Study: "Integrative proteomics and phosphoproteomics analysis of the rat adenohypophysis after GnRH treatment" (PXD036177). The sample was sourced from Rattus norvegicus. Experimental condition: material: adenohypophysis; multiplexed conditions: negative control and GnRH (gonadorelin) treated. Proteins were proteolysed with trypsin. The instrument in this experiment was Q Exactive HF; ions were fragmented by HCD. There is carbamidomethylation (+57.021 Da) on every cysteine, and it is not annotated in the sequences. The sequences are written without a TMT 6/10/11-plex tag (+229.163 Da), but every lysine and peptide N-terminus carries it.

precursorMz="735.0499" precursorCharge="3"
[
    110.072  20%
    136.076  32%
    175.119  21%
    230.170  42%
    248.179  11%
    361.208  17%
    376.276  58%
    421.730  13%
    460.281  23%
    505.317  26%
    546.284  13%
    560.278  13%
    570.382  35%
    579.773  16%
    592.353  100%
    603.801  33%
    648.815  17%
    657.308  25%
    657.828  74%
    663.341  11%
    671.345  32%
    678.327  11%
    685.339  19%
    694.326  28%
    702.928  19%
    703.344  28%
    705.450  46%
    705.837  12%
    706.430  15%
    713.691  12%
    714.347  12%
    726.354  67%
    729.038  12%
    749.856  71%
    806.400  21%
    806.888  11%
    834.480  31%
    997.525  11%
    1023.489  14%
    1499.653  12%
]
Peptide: RTPEEGGYSYEISEK
Conf.: very strong, 99%
Chemical formula: C91[13C]8H153N21[15N]2O33
Theoretical neutral mass: 2202.1210 Da
Mass error: +3.1 ppm
Share of listed intensity explained: 44%
Bonds covered: 8 of 14
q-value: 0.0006
Protein match: Microtubule-associated protein 1B (Map1b, P15205)
Protein positions: 1941-1955
Measured neutral mass: 2202.128 Da
Peptide ends: one end was not made by the enzyme
Residues the ladder does not order: R1-E5, G6-Y8
Annotated peaks: {"376.276": "y1", "505.317": "y2", "592.353": "y3", "834.480": "y5", "997.525": "y6", "421.730": "b5++", "560.278": "b8++", "603.801": "b9++", "685.339": "b10++", "749.856": "b11++", "806.400": "b12++", "729.038": "parent-H2O+++", "136.076": "imm. Y", "230.170": "whole tag"}